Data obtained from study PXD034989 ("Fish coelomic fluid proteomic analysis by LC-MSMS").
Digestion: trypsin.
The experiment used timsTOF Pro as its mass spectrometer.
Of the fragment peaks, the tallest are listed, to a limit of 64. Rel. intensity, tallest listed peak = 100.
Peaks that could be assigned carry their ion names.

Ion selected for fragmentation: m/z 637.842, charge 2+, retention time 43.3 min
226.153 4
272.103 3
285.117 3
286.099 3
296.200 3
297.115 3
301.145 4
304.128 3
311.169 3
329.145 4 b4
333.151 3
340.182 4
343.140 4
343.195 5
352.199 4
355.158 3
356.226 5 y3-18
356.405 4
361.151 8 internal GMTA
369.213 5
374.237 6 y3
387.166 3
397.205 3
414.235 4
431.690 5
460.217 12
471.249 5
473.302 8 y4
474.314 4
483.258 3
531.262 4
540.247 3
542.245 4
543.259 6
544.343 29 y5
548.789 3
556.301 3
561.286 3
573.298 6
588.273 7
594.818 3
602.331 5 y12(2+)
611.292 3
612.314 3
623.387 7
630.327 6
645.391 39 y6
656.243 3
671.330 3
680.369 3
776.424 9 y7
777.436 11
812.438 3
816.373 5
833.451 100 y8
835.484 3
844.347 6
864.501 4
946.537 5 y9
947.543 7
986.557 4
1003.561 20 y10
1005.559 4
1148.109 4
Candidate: AAEGLGMTAVQVK 99%
Modifications: none | Molecular formula: C54H95N15O18S | Bonds covered: 9 of 12 | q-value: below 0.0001 | Residues the ladder does not order: A2-E3, Q11-K13